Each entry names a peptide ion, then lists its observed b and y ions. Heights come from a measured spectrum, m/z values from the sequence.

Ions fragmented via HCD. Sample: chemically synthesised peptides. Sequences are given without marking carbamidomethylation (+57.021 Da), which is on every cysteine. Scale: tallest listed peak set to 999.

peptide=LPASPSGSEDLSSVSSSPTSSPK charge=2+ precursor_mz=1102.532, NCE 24
1993.920;60 (y21),
1960.898;40 (b21),
1873.866;40 (b20),
1835.850;310 (y19),
1738.798;30 (y18),
1651.766;70 (y17),
1594.744;80 (y16),
1588.734;90 (b17),
1507.712;110 (y15),
1501.702;40 (b16),
1414.670;30 (b15),
1378.670;130 (y14),
1327.638;180 (b14),
1263.643;220 (y13),
1228.569;30 (b13),
1150.559;320 (y12),
1141.537;110 (b12),
1063.527;200 (y11),
1054.505;180 (b11),
1045.990;559 (y22++),
997.463;120 (y21++),
976.495;130 (y10),
961.945;509 (y20++),
941.421;260 (b10),
918.429;999 (y19++),
877.426;579 (y9),
826.394;100 (b9),
790.394;140 (y8),
703.362;180 (y7),
697.352;40 (b8),
616.330;410 (y6),
610.320;70 (b7),
553.298;120 (b6),
466.266;40 (b5),
418.230;60 (y4),
369.213;390 (b4),
331.198;120 (y3),
282.181;70 (b3),
244.166;320 (y2),
211.144;70 (b2)

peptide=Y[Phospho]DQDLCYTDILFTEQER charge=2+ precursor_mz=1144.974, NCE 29
1687.800;110 (y13),
1574.716;549 (y12),
1414.685;729 (y11),
1251.622;639 (y10),
1150.574;579 (y9),
1035.547;410 (y8),
922.463;899 (y7),
875.264;90 (b6),
809.379;999 (y6),
715.233;290 (b5),
662.310;689 (y5),
602.149;490 (b4),
561.263;210 (y4),
487.122;190 (b3),
432.220;180 (y3),
359.064;50 (b2),
175.119;180 (y1)

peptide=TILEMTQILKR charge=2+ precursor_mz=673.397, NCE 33
1131.655;999 (y9),
1018.571;739 (y8),
930.496;20 (b8),
889.529;609 (y7),
758.488;480 (y6),
657.441;190 (y5),
622.873;80 (y10++),
588.306;10 (b5),
566.331;599 (y9++),
529.382;120 (y4),
509.789;150 (y8++),
457.266;110 (b4),
445.268;120 (y7++),
416.298;120 (y3),
379.748;10 (y6++),
329.224;20 (y5++),
328.223;170 (b3),
303.214;100 (y2),
215.139;799 (b2),
175.119;180 (y1)

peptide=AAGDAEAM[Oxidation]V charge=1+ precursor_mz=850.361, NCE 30
733.282;270 (b8),
651.265;150 (y6),
586.247;749 (b7),
536.238;130 (y5),
515.210;999 (b6),
386.167;549 (b5),
336.159;929 (y3),
315.130;879 (b4),
265.122;909 (y2),
143.081;190 (b2)

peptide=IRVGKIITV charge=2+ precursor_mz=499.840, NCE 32
881.593;30 (b8),
780.545;749 (b7),
729.487;20 (y7),
667.461;699 (b6),
554.377;500 (b5),
443.298;70 (y8++),
441.300;200 (b8++),
390.776;340 (b7++),
369.261;20 (b3),
334.234;280 (b6++),
332.218;50 (y3),
277.692;30 (b5++),
270.192;70 (b2),
219.134;999 (y2),
118.086;70 (y1)

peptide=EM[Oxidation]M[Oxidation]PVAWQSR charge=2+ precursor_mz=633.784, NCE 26
990.483;200 (y8),
877.358;20 (b7),
843.447;999 (y7),
746.394;70 (y6),
691.279;20 (b6),
647.326;569 (y5),
620.242;20 (b5),
576.289;380 (y4),
569.263;50 (y9++),
495.745;250 (y8++),
424.121;110 (b3),
422.227;120 (y7++),
390.210;230 (y3),
277.085;130 (b2),
262.151;120 (y2),
175.119;30 (y1)